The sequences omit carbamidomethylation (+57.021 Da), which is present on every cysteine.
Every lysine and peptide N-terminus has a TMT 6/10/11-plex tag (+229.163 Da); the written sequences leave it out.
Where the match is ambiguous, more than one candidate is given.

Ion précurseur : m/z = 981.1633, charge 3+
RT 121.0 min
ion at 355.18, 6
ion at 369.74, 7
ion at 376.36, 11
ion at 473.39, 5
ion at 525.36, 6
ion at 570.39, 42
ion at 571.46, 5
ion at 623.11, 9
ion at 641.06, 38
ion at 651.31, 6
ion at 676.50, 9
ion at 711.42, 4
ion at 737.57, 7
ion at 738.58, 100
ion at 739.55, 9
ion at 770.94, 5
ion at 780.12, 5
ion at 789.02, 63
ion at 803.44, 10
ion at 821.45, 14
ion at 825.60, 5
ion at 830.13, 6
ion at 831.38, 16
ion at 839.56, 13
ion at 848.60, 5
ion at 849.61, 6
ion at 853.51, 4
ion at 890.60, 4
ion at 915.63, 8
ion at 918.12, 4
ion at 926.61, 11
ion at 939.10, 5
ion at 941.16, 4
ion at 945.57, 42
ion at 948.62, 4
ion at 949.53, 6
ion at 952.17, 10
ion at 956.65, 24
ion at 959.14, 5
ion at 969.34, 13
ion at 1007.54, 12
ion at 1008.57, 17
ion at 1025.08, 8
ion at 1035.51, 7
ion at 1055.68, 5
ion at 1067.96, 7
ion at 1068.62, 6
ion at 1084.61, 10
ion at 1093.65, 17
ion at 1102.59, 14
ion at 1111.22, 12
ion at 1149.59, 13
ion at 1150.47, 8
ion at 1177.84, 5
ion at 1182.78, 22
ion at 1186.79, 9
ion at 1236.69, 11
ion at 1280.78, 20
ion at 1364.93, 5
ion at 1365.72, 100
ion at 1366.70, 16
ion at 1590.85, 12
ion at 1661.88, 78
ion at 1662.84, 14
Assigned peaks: b9 = 1365.72, y5 = 738.58, b12 = 1661.88, y13++ = 789.02, y3 = 570.39, y10++ = 641.06, y10 = 1280.78, b15++ = 1008.57, b17-H2O++ = 1093.65, b9 isotope = 1366.70, b12++ = 831.38, b12 isotope = 1662.84, a5 or y6-H2O = 821.45, b17++ = 1102.59, y6 = 839.56, b11 = 1590.85, y1 = 376.36, b8 = 1236.69, y7 = 926.61, y11++ = 676.50, b19++ = 1186.79, y5 isotope = 739.55, y5++ = 369.74, b5 = 849.61, b3 = 571.46, y2 = 473.39, y8 = 1055.68, y13-H2O++ = 780.12, y14++ = 853.51, y15++ = 918.12
Top candidate: LLDYDEEEEPQAPQESTPAPPK - 99%
PTMs: only the fixed ones
Intensity explained: 69%
Bond coverage: 14 of 21
Protein match: ATP-dependent RNA helicase DDX39A (DDX39A, O00148)
Protein's organism: Homo sapiens
Measured neutral mass: 2940.468 Da
Cleavage: one end was not made by the enzyme

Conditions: Sampled organism(s): Homo sapiens. Experimental condition: run type: fraction series; strain: Jurkat; material: cells; health: T-cell acute lymphoblastic leukemia cell line; time: 4 hours; tmt channels: vehicle (DMSO) x3, ALV1 1 µM, ALV2 1 µM; fraction: 16. Peptides were generated by digestion with trypsin. Instrument = Orbitrap Fusion Lumos; fragmentation = CID. Expect fragment mass errors of up to 0.5 m/z.